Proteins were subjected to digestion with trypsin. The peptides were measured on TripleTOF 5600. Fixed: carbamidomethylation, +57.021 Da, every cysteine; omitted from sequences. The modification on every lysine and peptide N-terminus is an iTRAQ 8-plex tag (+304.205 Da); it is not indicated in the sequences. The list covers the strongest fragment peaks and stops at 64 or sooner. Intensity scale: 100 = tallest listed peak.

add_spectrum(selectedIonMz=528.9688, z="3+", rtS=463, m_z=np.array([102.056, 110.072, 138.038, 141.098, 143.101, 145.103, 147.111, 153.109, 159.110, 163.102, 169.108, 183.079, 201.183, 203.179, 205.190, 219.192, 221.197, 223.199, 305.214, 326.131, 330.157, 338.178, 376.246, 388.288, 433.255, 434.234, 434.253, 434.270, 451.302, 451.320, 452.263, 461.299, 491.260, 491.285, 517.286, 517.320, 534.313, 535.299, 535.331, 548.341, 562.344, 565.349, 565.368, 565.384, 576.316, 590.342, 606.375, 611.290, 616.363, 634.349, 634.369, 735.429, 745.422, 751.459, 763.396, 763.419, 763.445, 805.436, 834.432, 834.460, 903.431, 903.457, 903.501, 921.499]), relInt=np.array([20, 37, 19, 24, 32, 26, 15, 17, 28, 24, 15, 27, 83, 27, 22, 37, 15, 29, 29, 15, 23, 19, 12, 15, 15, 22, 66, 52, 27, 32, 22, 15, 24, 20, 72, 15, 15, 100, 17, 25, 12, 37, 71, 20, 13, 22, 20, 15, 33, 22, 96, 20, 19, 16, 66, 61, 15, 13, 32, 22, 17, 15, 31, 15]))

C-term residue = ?
That is lysine (K).

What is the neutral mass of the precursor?
It is 1583.885 Da, since (m/z − 1.00728) × 3 gives that value.

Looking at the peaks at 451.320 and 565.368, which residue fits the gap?
Gap 114.048: asparagine (N), residue mass 114.043.

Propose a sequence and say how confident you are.
ETVEASVNK
Confidence in the match: 0.99

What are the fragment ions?
m/z 535.30: b2
m/z 634.37: b3
m/z 517.29: b2-18
m/z 565.37: y2
m/z 434.25: b1
m/z 763.42: b4
m/z 616.36: b3-18
m/z 451.32: y1
m/z 305.21: tag ion
m/z 548.34: y2-17
m/z 834.46: b5
m/z 606.38: a3
m/z 102.06: immonium E
m/z 751.46: y4
m/z 921.50: b6
m/z 903.46: b6-18

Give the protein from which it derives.
3-methyl-2-oxobutanoate dehydrogenase (2-methylpropanoyl-transferring) (Ahy_A05g023037, A0A445D2C3), residues 283 to 291; it is shared, with other genes numbering 2.

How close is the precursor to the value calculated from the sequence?
The m/z calculates to 528.9733, so the error is -8.5 ppm.

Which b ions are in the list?
b1, b2, b3, b4, b5 and b6.